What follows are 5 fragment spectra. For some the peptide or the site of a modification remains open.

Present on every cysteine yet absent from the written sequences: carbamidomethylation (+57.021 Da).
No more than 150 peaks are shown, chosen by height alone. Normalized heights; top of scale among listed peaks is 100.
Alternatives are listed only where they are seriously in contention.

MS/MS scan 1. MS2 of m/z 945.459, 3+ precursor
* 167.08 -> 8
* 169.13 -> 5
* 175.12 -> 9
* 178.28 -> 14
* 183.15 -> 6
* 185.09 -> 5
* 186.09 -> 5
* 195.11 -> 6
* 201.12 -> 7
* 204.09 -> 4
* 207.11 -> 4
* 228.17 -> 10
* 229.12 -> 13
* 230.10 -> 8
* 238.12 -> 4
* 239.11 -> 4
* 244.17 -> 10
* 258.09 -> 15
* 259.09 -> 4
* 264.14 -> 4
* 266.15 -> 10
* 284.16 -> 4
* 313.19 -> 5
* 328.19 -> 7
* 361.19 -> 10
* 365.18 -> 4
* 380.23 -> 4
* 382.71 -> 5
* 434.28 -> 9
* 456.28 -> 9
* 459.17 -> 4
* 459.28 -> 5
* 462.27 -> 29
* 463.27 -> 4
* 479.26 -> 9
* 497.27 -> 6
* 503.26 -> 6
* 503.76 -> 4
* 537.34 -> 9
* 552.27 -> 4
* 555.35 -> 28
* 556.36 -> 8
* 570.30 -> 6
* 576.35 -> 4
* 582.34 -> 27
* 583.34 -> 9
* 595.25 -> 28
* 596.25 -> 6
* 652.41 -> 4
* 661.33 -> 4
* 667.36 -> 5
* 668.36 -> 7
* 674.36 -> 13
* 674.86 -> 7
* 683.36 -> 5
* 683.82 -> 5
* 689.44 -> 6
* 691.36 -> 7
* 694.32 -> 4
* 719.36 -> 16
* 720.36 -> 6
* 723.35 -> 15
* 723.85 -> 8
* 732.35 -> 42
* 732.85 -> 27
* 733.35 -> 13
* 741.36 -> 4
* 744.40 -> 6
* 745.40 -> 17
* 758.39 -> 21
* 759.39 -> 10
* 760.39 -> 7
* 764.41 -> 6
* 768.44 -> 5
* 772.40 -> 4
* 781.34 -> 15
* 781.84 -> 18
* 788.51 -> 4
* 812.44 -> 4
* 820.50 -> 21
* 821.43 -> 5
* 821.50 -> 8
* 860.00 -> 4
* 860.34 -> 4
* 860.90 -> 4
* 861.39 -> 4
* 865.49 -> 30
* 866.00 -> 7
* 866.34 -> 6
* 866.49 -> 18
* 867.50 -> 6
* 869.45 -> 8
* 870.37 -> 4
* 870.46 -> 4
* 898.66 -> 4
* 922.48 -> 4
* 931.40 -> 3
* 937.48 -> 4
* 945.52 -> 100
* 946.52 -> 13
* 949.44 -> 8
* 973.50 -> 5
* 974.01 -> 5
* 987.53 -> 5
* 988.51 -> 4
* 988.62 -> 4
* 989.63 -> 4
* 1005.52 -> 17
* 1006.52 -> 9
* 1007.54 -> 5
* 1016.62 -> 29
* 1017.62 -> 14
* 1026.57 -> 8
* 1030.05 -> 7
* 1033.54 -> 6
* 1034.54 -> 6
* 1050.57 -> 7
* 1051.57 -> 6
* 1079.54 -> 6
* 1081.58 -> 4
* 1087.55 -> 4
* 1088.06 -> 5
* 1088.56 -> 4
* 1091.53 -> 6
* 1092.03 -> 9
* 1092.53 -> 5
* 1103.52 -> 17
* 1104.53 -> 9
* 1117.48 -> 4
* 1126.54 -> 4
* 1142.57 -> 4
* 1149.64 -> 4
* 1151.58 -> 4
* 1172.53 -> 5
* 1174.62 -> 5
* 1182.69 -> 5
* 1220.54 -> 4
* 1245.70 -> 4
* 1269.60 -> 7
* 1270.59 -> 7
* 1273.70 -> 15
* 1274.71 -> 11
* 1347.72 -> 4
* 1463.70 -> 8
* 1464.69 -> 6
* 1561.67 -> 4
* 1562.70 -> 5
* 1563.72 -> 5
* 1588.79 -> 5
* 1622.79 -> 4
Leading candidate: VEVKVPPAPVPCPPPS[Phospho]PGPSAVPSS[Phospho]PK
Chance of being right: 0.95
Lower-ranked matches: VEVKVPPAPVPCPPPS[Phospho]PGPSAVPS[Phospho]SPK (0.05)
Peak annotations under the best match: y2 = 244.17, y5 = 595.25, y6 = 694.32, y9 = 949.44, y11 = 1103.52, y11^2 = 552.27, y15 = 1561.67, y15^2 = 781.34, b2 = 229.12, b3 = 328.19, b4 = 456.28, b5 = 555.35, b6 = 652.41, b8 = 820.50, b9^2 = 459.28, b10 = 1016.62, b12 = 1273.70, y3-H3PO4 = 313.19, y5-H3PO4 = 497.27, y13-H3PO4 = 1269.60, y14-H3PO4^2 = 683.82, y15-H3PO4 = 1463.70, y15-H3PO4^2 = 732.35, y17-H3PO4^2 = 860.90, y22-H3PO4^2 = 1091.53, b5-H2O = 537.34, a2 = 201.12, a10 = 988.62, a12 = 1245.70, int. PPA = 266.15, int. VPS = 284.16, int. PPPS[Phospho] = 459.17, int. PPAPV = 462.27, int. PPAPV+i = 463.27, b5+i = 556.36, y5+i = 596.25, y15-H3PO4^2+i = 732.85, y15-H3PO4^2+2i = 733.35, y15^2+i = 781.84, b8+i = 821.50, y17-H3PO4^2+i = 861.39, a10+i = 989.63, b10+i = 1017.62, y22-H3PO4^2+i = 1092.03, y22-H3PO4^2+2i = 1092.53, y11+i = 1104.53, y13-H3PO4+i = 1270.59, b12+i = 1274.71, y15-H3PO4+i = 1464.69, y15+i = 1562.70, y15+2i = 1563.72

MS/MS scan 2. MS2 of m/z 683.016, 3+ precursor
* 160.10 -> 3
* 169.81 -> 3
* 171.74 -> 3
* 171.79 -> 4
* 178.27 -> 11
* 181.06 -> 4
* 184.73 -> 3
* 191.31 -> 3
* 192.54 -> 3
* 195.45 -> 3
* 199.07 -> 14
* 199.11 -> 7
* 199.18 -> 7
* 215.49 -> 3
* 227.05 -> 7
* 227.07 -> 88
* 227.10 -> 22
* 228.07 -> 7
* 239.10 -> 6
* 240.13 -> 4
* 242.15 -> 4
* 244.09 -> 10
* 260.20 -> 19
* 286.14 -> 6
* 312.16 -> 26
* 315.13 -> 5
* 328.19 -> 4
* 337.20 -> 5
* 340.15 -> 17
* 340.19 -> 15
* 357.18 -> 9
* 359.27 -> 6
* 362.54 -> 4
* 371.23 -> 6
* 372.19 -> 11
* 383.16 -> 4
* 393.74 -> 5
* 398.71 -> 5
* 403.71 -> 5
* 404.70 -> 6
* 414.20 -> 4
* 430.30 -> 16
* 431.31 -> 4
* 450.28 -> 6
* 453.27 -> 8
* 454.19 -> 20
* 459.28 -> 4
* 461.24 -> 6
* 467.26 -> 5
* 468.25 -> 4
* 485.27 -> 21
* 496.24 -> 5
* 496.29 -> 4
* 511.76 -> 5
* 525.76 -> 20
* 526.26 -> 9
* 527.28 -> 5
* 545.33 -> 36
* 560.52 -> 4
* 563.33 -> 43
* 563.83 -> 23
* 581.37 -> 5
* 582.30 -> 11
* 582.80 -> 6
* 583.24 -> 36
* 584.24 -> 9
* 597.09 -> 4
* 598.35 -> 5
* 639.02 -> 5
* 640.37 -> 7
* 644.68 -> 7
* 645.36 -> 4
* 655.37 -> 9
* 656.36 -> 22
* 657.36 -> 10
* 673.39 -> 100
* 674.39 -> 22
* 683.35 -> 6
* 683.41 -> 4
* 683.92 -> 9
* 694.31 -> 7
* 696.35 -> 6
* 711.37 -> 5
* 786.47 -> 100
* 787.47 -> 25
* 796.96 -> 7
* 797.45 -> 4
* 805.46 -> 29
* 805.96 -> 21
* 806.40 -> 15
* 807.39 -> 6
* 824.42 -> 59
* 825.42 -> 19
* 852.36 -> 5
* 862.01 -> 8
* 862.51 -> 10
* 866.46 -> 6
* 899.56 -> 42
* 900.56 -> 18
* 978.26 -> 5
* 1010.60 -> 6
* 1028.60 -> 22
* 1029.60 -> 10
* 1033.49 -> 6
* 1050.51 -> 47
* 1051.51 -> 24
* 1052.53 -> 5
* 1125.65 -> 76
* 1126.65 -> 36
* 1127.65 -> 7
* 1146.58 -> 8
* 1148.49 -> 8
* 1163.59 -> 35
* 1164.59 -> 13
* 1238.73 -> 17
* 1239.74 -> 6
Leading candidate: [Acetyl]-S[Phospho]DINEKLPELLQDAVLK
Chance of being right: 0.99
Peak annotations: y2 = 260.20, y3 = 359.27, y4 = 430.30, y5 = 545.33, y6 = 673.39, y6^2 = 337.20, y7 = 786.47, y7^2 = 393.74, y8 = 899.56, y8^2 = 450.28, y9 = 1028.60, y10 = 1125.65, y10^2 = 563.33, y11 = 1238.73, y14^2 = 805.46, y15^2 = 862.01, b9 = 1148.49, y6-H2O = 655.37, y6-NH3 = 656.36, y6-H2O^2 = 328.19, y9-H2O = 1010.60, y14-NH3^2 = 796.96, b2-H3PO4 = 227.07, b3-H3PO4 = 340.15, b4-H3PO4 = 454.19, b5-H3PO4 = 583.24, b7-H3PO4 = 824.42, b8-H3PO4^2 = 461.24, b9-H3PO4 = 1050.51, b9-H3PO4^2 = 525.76, b10-H3PO4 = 1163.59, b10-H3PO4^2 = 582.30, int. PE-CO = 199.11, int. PE = 227.10, int. LQ = 242.15, int. NE = 244.09, int. DAV = 286.14, int. QDA = 315.13, int. LPE = 340.19, int. INE = 357.18, int. EKL = 371.23, int. NEK = 372.19, int. QDAV = 414.20, int. LPEL = 453.27, int. INEK = 485.27, int. PELLQD = 696.35, b2-H3PO4+i = 228.07, y4+i = 431.31, b9-H3PO4^2+i = 526.26, y10^2+i = 563.83, b10-H3PO4^2+i = 582.80, b5-H3PO4+i = 584.24, y6-NH3+i = 657.36, y6+i = 674.39, y7+i = 787.47, y14-NH3^2+i = 797.45, y14^2+i = 805.96, b7-H3PO4+i = 825.42, y15^2+i = 862.51, y8+i = 900.56, y9+i = 1029.60, b9-H3PO4+i = 1051.51, b9-H3PO4+2i = 1052.53, y10+i = 1126.65, y10+2i = 1127.65, b10-H3PO4+i = 1164.59, y11+i = 1239.74

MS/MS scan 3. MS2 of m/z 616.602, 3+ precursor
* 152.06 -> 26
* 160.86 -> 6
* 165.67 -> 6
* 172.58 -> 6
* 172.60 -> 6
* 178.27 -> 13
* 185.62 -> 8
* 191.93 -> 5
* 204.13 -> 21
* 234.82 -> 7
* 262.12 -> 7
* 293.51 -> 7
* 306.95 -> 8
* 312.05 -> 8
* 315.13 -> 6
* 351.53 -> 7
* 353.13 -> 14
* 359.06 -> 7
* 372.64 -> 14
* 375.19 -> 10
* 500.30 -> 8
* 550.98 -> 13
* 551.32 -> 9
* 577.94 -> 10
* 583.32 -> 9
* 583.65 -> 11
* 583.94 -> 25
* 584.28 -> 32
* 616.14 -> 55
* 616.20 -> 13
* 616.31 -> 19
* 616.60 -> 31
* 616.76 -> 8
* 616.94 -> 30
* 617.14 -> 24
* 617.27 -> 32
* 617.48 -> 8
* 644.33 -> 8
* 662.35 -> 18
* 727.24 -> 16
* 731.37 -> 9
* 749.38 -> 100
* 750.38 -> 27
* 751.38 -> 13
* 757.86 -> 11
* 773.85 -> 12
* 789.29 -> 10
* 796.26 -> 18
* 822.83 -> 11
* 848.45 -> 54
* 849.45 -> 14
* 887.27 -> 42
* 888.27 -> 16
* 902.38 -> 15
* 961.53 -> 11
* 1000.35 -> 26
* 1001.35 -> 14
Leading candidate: none found

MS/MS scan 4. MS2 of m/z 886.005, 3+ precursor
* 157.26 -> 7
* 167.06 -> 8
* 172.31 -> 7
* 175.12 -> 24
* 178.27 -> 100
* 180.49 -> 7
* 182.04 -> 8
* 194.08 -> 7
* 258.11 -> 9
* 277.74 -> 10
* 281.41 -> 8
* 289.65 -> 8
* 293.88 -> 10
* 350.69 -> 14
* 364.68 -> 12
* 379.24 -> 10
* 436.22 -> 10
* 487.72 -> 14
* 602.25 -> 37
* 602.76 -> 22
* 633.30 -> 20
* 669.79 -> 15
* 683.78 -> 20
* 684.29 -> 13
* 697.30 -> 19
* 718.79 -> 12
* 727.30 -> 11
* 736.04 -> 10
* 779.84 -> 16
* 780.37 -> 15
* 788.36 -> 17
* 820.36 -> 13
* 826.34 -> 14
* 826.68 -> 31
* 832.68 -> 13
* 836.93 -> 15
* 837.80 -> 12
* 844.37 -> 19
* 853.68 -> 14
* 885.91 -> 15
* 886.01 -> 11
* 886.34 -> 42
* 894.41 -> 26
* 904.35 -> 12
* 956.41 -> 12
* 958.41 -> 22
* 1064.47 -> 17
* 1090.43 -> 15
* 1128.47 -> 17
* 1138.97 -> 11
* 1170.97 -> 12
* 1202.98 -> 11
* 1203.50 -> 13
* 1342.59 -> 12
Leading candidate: none found

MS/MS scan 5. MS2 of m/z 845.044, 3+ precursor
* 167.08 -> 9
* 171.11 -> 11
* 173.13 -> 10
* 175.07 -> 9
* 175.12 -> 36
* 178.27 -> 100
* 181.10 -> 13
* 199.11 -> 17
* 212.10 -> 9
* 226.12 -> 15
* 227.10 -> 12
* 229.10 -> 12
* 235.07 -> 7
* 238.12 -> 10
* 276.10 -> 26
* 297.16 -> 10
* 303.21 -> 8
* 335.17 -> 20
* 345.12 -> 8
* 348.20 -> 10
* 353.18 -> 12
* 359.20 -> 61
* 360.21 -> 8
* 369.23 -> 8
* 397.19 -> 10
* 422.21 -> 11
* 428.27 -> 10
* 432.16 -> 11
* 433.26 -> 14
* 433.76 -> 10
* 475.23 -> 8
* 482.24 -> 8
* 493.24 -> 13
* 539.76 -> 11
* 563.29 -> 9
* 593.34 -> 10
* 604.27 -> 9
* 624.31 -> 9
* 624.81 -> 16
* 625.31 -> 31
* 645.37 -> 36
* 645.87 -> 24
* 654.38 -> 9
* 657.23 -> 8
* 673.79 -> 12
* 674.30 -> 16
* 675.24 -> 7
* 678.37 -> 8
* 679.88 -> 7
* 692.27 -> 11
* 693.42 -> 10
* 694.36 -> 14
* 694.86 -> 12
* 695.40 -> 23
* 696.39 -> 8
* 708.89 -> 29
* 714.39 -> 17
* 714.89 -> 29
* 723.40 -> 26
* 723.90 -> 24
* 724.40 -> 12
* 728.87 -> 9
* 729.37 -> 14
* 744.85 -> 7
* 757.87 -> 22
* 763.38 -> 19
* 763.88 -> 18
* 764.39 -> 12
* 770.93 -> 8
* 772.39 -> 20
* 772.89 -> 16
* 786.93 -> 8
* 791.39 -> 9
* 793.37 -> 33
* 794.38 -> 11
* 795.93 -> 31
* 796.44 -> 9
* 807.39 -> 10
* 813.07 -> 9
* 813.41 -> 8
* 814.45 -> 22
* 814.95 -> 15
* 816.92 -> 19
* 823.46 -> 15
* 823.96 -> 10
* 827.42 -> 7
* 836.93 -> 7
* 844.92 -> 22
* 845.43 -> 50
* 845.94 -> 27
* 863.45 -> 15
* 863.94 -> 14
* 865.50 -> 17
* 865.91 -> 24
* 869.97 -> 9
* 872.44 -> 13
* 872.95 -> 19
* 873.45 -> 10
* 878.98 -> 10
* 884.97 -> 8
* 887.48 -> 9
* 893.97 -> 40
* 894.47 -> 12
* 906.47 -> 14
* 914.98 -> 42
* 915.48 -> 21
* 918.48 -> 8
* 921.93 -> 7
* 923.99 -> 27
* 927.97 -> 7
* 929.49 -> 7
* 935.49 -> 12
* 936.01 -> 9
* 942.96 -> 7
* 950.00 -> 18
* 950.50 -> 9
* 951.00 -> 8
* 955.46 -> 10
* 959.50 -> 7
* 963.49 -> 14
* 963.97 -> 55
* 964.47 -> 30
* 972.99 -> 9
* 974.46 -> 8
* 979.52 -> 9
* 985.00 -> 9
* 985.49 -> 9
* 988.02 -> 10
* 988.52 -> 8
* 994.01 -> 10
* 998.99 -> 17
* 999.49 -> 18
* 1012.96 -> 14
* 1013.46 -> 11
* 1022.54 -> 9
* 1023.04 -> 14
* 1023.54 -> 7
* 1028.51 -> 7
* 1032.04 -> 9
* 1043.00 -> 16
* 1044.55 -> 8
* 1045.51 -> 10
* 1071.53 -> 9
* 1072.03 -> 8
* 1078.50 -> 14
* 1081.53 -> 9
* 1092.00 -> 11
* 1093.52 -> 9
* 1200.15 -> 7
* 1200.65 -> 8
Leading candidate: unidentified

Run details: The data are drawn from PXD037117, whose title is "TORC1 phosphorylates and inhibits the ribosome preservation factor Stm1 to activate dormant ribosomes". The study's record names Saccharomyces cerevisiae and Homo sapiens. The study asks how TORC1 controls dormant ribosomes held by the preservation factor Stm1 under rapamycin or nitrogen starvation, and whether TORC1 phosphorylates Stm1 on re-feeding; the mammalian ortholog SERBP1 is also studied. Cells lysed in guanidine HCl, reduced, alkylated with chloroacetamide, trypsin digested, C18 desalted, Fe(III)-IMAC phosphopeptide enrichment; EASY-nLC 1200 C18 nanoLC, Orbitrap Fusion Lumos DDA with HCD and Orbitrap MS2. Spectrometer: Orbitrap Fusion Lumos.